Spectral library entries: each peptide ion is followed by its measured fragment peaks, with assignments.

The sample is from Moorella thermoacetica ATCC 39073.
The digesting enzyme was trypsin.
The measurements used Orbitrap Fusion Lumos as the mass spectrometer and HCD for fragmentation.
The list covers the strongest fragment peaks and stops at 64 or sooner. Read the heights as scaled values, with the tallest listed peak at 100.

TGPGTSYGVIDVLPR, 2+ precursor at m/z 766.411
[127.087] 6 (internal GP-28)
[136.076] 5 (imm Y)
[155.082] 16 (internal GP)
[172.108] 5
[175.119] 8 (y1)
[180.102] 6
[191.085] 9
[201.123] 6 (internal ID-28)
[212.103] 6 (internal GPG)
[219.080] 27
[228.134] 6 (a3)
[229.117] 8 (internal ID)
[238.119] 26 (b3-18)
[255.145] 11 (y2-17)
[256.129] 15 (b3)
[261.128] 7
[272.172] 24 (y2)
[286.140] 44
[295.140] 13 (b4-18)
[304.133] 7
[312.192] 5
[313.151] 9 (b4)
[318.148] 23
[325.151] 8
[343.162] 5 (internal PGTS)
[368.132] 48
[371.230] 11
[378.177] 8
[385.256] 15 (y3)
[389.185] 10
[396.188] 12 (b5-18)
[399.224] 28
[433.176] 10
[447.197] 6
[459.232] 7
[465.209] 5
[478.230] 6
[482.262] 8
[483.221] 5 (b6-18)
[484.326] 53 (y4)
[488.216] 5
[504.212] 8
[518.266] 10
[528.252] 5
[546.260] 20
[553.299] 13
[599.358] 23 (y5)
[617.297] 14
[628.271] 5
[669.367] 6
[678.370] 25 (y13-18^2)
[687.376] 29 (y13^2)
[702.350] 15
[712.436] 40 (y6)
[748.391] 7
[757.407] 11 (precursor-18^2)
[811.505] 18 (y7)
[868.527] 100 (y8)
[1031.590] 72 (y9)
[1118.622] 90 (y10)
[1219.671] 31 (y11)
[1258.679] 6 (y12-18)
[1276.692] 37 (y12)
[1373.735] 5 (y13)
Confidence: 99%